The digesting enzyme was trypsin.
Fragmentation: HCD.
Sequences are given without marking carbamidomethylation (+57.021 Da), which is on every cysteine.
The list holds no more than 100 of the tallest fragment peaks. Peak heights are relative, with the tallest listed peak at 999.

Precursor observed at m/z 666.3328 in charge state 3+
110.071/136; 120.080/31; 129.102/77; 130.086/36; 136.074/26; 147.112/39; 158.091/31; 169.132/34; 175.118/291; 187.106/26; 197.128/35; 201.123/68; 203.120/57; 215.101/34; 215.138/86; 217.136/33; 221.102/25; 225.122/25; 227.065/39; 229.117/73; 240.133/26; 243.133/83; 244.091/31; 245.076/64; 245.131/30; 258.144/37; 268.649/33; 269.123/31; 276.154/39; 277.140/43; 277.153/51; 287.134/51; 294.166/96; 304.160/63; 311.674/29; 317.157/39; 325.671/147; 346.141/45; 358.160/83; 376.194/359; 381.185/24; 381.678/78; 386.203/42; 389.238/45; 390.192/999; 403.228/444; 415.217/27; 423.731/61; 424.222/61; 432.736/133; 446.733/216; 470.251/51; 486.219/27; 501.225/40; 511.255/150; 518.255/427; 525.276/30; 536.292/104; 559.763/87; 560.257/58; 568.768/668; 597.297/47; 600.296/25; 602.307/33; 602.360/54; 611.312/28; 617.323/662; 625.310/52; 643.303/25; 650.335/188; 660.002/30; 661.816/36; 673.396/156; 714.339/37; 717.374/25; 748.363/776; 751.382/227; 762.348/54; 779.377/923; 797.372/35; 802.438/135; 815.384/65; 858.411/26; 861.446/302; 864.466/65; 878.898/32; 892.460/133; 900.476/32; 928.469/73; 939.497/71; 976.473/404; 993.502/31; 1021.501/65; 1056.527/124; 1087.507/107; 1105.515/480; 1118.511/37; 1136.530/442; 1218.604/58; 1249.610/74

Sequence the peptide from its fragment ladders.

Neutral precursor mass: 1995.977 Da, from m/z 666.3328 at charge 3+.

Take water plus a proton (19.018) as the start and read the y series from the C-terminus:
y1 175.118: +156.100 = R
y2 304.160: +129.042 = E
y3 403.228: +99.068 = V
y4 518.255: +115.027 = D
y5 617.323: +99.068 = V
y6 748.363: +131.040 = M
y7 861.446: +113.083 = L/I
y8 976.473: +115.027 = D
y9 1105.515: +129.042 = E
y10 1218.604: +113.089 = L/I
Interval from the last y ion to the full peptide (MH+): 778.38 = residues not identified by this step

Reading the b ions from the N-terminus, with a proton (1.007) as the start:
b2 294.166: +293.159 = a gap that may be H + R (this step gives no order)
b4 536.292: +242.126 = a gap that may be E + L/I, or K + N (this step gives no order)
b5 650.335: +114.043 = N
b6 779.377: +129.042 = E
b7 892.460: +113.083 = L/I
b8 1021.501: +129.041 = E
b9 1136.530: +115.029 = D
b10 1249.610: +113.080 = L/I

Combined: [gap 293.159][gap 242.126]NELEDLMVDVER. These steps give only the mass of each gap. Read L as L or I.

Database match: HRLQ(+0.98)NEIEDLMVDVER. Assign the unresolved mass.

HR weighs 293.160, for the gap of 293.159.
LQ(+0.98) weighs 242.127, for the gap of 242.126.
Peptide mass: 1995.968 Da (calculated).

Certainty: 0.98
Explained peaks:
- 110.071: imm H
- 158.091: y1-NH3
- 175.118: y1
- 187.106: int(VD-CO)
- 201.123: int(DL-CO)
- 215.101: int(VD)
- 215.138: int(LQ(+0.98)-CO)
- 217.136: int(LM-CO)
- 227.065: int(ED-H2O)
- 229.117: int(DL)
- 243.133: int(LQ(+0.98))
- 244.091: int(Q(+0.98)N)
- 245.076: int(ED)
- 245.131: int(LM)
- 268.649: b4++
- 276.154: b2-H2O
- 277.140: b2-NH3
- 287.134: y2-NH3
- 294.166: b2
- 304.160: y2
- 317.157: b5-NH3++
- 325.671: b5++
- 346.141: int(MVD)
- 358.160: int(IED)
- 381.185: b6-H2O++
- 381.678: b6-NH3++
- 386.203: y3-NH3
- 389.238: b3-H2O
- 390.192: b6++
- 403.228: y3
- 446.733: b7++
- 486.219: int(LQ(+0.98)NE)
- 501.225: y4-NH3
- 511.255: b8++
- 518.255: y4
- 536.292: b4
- 559.763: b9-H2O++
- 560.257: b9-NH3++
- 568.768: b9++
- 600.296: y5-NH3
- 617.323: y5
- 625.310: b10++
- 650.335: b5
- 748.363: y6
- 751.382: a6
- 762.348: b6-NH3
- 779.377: b6
- 861.446: y7
- 864.466: a7
- 892.460: b7
- 976.473: y8
- 993.502: a8
- 1021.501: b8
- 1087.507: y9-H2O
- 1105.515: y9
- 1118.511: b9-H2O
- 1136.530: b9
- 1218.604: y10
- 1249.610: b10